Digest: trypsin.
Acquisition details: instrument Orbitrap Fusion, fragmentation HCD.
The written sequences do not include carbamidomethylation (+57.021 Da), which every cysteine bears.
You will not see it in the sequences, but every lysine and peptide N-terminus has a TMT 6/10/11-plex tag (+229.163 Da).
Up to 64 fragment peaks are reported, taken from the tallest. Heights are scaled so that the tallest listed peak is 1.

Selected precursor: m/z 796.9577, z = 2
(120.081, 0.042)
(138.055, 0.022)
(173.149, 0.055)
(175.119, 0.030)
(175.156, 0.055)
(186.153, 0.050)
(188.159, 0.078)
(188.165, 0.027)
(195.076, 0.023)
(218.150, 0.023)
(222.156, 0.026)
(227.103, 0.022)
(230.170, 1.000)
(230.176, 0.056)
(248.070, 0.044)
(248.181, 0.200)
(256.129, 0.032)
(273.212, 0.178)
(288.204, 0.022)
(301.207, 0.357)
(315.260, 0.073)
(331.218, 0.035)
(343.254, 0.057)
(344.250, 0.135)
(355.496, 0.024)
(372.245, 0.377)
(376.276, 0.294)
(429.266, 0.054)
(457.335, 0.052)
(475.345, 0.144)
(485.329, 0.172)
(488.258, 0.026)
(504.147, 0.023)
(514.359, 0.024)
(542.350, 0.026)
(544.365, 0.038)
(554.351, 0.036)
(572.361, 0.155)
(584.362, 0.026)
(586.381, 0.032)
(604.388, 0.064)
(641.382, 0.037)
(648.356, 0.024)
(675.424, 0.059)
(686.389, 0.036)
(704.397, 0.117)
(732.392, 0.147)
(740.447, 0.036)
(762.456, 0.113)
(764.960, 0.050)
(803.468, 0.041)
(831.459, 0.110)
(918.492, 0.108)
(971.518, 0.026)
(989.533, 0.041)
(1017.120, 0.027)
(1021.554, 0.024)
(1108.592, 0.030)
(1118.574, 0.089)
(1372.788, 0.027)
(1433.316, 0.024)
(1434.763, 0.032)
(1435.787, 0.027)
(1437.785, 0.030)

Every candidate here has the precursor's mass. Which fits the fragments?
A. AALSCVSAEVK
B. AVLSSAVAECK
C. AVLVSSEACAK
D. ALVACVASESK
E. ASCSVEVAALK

A
In terms of matched b and y ions, the counts are 16 for A, 2 for B, 2 for C, 2 for D and 2 for E.

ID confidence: 0.99
Peak assignments:
mz,ion
230.170,cleaved tag
248.070,internal SC
273.212,a1
301.207,b1
344.250,a2
372.245,b2
376.276,y1
457.335,a3
475.345,y2
485.329,b3
544.365,a4
554.351,b4-H2O
572.361,b4
586.381,y3-H2O
604.388,y3
675.424,y4
704.397,a5
732.392,b5
762.456,y5
803.468,a6
831.459,b6
918.492,b7
971.518,b8-H2O
989.533,b8
1021.554,y7
1108.592,y8
1118.574,b9